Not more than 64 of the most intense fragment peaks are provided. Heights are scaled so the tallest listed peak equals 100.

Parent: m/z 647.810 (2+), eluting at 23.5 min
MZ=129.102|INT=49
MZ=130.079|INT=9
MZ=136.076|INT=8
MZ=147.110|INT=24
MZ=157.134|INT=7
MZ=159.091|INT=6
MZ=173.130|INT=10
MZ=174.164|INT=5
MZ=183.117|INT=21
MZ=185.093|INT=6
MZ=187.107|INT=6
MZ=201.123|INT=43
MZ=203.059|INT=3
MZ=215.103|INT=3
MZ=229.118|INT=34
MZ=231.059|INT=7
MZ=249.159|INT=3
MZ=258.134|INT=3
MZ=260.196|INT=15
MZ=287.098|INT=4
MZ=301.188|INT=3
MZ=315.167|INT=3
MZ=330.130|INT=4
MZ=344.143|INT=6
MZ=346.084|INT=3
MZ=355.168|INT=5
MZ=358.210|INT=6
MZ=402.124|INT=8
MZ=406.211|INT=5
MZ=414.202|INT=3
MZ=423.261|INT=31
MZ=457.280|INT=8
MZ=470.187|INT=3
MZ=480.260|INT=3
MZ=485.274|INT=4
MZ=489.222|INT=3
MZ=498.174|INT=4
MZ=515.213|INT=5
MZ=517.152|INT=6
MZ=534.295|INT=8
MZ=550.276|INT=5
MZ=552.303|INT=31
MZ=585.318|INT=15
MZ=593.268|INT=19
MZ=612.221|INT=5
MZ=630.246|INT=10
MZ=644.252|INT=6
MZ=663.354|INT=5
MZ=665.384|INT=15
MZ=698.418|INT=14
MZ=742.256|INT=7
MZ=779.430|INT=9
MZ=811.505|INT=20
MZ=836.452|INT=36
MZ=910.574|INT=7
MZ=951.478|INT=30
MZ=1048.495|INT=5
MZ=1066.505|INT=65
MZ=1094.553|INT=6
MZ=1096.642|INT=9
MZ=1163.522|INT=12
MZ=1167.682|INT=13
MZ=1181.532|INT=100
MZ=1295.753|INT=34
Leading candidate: IDDDGNIEYLK (99%)
Intensity explained: 63%
Backbone bonds with an ion: 10 of 10
Measured neutral mass: 1293.605 Da
Order not shown by the fragments: none
Ion assignments: {"y1-H2O": 129.102, "imm(Y)": 136.076, "y1": 147.110, "a2": 201.123, "b2": 229.118, "internal DD": 231.059, "y2": 260.196, "internal DGN": 287.098, "b3": 344.143, "internal DDGN": 402.124, "internal GNIE": 414.202, "y3": 423.261, "y4-H2O": 534.295, "y4": 552.303, "b6-H2O": 612.221, "y5": 665.384, "y6": 779.430, "y7": 836.452, "y8": 951.478, "y9-H2O": 1048.495, "y9": 1066.505, "y10-H2O": 1163.522, "y10": 1181.532}

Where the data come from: Proteins were subjected to digestion with trypsin.